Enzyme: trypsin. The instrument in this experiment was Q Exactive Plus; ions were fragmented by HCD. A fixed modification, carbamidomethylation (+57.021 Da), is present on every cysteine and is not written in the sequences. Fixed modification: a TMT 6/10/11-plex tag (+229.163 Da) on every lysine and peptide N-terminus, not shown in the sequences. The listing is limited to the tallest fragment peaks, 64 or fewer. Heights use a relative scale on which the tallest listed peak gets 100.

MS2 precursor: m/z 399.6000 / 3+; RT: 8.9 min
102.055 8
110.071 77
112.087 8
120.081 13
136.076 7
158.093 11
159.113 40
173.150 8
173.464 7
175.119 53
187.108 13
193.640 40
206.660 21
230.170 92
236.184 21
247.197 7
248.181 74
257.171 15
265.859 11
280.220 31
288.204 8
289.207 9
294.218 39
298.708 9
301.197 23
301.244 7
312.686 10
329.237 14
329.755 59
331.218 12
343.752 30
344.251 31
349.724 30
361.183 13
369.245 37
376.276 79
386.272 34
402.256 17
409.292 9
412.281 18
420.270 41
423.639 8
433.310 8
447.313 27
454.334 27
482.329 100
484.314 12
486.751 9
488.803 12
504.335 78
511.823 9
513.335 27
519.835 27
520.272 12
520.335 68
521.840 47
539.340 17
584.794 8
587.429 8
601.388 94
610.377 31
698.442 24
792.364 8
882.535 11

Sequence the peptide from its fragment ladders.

Precursor at m/z 399.6000 and 3+, hence neutral mass 1195.778 Da.

y ladder (C-terminus first), start = water + proton (19.018):
y1 376.276: +357.258 = K(+229.16)
y2 447.313: +71.037 = A
y3 504.335: +57.022 = G
y4 601.388: +97.053 = P
y5 698.442: +97.054 = P
From the end of the y ladder to the whole peptide (MH+): 498.34 = a gap that could be L/I + R, after taking off the terminal +229.16

Sequence with mass gaps: [gap 498.34]PPGAK.

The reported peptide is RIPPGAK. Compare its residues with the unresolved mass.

498.34 Da is [+229.1629]-RI, whose residues add up to 498.348.
Peptide mass: 1195.781 Da (calculated).

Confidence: high, 99%
Peak assignments: 112.087 Imm-R-NH3, 193.640 b1²⁺, 230.170 tag ion, 298.708 b3²⁺, 301.197 y4²⁺, 349.724 y5²⁺, 376.276 y1, 386.272 b1, 402.256 b6-H2O²⁺, 447.313 y2, 482.329 b2-NH3, 504.335 y3, 601.388 y4, 698.442 y5